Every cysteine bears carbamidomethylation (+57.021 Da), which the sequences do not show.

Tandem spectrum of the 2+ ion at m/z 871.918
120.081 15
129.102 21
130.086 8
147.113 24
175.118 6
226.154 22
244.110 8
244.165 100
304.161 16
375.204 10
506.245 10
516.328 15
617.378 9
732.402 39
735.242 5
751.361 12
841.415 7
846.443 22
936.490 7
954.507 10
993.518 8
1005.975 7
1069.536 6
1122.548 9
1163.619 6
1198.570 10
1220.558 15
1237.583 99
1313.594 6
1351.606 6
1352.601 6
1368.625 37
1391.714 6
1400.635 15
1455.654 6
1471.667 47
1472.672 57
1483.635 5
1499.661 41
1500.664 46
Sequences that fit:
  RVFITDNFEDMMPK (prob. 99%)
Modified residues: none; Chemical formula: C77H119N19O23S2; Calculated mass: 1741.8168 Da; Explained intensity: 83%; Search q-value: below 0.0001; From protein: HSP90B (MEDL_30224, A0A8S3SEB5); Position in protein: 79-92; Protein's organism: Mytilus edulis; Neutral mass: 1741.821 Da; Order taken from the database: R1-I4
Peak identities:
147.113,y1
244.165,y2
375.204,y3
506.245,y4
516.328,b4
617.378,b5
732.402,b6
846.443,b7
993.518,b8
1122.548,b9
1237.583,b10
1368.625,b11
1499.661,b12
129.102,y1-18
130.086,y1-17
226.154,y2-18
1220.558,b10-17
1351.606,b11-17
1471.667,a12
120.081,immonium F
1352.601,b11-17 13C
1472.672,a12 13C
1500.664,b12 13C

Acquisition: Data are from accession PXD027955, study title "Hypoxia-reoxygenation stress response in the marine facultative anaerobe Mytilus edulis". Sample organism: Mytilus edulis. Digest: trypsin. Note that the instrument was Q Exactive.